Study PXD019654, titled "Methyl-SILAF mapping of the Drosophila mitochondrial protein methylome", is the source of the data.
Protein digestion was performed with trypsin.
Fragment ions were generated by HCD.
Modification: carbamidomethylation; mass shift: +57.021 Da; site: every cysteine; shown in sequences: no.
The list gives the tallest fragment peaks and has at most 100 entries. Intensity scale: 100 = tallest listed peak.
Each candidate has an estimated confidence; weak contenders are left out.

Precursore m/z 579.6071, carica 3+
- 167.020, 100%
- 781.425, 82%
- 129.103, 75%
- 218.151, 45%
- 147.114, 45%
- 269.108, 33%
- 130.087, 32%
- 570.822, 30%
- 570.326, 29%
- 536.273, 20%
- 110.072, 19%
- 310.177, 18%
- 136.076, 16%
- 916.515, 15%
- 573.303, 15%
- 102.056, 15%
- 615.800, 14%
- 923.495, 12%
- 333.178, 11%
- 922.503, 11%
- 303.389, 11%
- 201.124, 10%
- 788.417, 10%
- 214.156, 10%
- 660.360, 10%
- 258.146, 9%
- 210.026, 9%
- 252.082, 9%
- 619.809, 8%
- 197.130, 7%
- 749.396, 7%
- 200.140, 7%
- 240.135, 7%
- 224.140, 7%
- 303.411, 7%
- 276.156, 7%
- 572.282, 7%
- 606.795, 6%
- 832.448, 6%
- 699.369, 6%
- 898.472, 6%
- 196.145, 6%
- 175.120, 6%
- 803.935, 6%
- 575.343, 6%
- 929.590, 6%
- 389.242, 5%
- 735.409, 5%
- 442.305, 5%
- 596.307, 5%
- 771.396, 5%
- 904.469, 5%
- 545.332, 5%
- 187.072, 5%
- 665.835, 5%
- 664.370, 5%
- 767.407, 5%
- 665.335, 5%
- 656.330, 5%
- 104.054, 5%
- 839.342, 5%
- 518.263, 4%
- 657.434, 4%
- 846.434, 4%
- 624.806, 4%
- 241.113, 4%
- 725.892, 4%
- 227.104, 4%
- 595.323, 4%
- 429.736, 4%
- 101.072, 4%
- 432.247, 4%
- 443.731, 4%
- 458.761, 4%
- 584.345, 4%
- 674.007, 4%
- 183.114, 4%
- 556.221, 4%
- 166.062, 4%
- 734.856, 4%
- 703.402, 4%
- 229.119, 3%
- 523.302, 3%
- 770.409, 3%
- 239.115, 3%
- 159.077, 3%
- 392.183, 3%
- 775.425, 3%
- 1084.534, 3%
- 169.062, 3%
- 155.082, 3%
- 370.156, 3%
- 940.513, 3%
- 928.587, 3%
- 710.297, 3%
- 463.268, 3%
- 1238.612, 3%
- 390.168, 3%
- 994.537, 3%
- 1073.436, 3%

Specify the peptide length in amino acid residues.
The peptide is 15 residues long.

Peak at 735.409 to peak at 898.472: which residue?
Peak-to-peak difference 163.063; matches tyrosine (Y), residue mass 163.063.

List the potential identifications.
* MHTEGPGEYAKPEYK [99%]

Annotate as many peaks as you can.
129.10 [y1-H2O], 147.11 [y1], 269.11 [b2], 130.09 [y1-NH3], 536.27 [y4], 110.07 [H immonium], 310.18 [y2], 136.08 [Y immonium], 102.06 [E immonium], 619.81 [y11²⁺], 898.47 [y7], 735.41 [y6], 664.37 [y5], 104.05 [M immonium], 839.34 [b8], 518.26 [y4-H2O], 241.11 [a2], 556.22 [b5], 734.86 [y13²⁺], 1084.53 [y9], 370.16 [b3], 710.30 [b7], 1238.61 [y11], 390.17 [internal PEY], 1073.44 [b10]

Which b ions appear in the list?
b2, b3, b5, b7, b8 and b10.